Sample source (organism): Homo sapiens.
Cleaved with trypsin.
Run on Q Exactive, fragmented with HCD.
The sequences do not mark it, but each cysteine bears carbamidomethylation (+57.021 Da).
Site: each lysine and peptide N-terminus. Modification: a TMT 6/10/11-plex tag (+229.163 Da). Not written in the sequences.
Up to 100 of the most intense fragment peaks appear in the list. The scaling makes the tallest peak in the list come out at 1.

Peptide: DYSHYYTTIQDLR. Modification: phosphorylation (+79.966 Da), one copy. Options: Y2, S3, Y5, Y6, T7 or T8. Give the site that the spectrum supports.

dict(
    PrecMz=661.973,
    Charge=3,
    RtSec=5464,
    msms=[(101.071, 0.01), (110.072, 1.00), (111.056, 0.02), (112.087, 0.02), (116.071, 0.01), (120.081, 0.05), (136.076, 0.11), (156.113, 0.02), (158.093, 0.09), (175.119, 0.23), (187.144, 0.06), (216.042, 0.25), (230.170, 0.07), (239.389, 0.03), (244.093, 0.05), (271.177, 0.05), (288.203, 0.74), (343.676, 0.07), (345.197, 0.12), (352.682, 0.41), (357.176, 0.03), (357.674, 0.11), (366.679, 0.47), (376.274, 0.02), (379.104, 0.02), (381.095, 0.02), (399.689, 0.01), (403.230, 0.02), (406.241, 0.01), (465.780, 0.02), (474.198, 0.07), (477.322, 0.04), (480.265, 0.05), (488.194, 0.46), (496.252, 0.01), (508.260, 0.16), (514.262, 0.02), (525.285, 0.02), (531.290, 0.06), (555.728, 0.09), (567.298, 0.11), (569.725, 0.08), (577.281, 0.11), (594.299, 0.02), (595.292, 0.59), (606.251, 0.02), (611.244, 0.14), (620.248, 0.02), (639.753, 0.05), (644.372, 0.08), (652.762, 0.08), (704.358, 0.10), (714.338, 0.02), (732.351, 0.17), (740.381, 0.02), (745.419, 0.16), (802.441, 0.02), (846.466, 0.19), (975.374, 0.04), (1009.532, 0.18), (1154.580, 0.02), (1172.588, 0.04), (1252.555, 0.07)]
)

Placement on Y5 fits b5++ at 488.194, b5 at 975.374 and y8 at 1009.532; placement on Y6 does not. What is seen for b4++ at 366.679, b3 at 595.292 and b4 at 732.351 fits Y5 and does not fit S3. On the basis of b5++ at 488.194, y7 at 846.466 and y8 at 1009.532, the site that fits is Y5, not T7. DYSHY[Phospho]YTTIQDLR, with Y5 as the site.

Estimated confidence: high
Fragment annotation: 101.071 [imm Q], 110.072 [imm H], 112.087 [imm R-NH3], 136.076 [imm Y], 158.093 [y1-NH3], 175.119 [y1], 216.042 [imm Y(ph)], 230.170 [tag ion], 244.093 [int. QD], 271.177 [y2-NH3], 288.203 [y2], 345.197 [b1], 357.176 [int. IQD], 357.674 [b4-H2O++], 366.679 [b4++], 381.095 [int. HY[Phospho]], 403.230 [y3], 480.265 [a2], 488.194 [b5++], 508.260 [b2], 514.262 [y4-NH3], 531.290 [y4], 567.298 [a3], 569.725 [b6++], 577.281 [b3-H2O], 595.292 [b3], 611.244 [b7-H2O++], 620.248 [b7++], 644.372 [y5], 704.358 [a4], 714.338 [b4-H2O], 732.351 [b4], 745.419 [y6], 846.466 [y7], 975.374 [b5], 1009.532 [y8], 1252.555 [y9]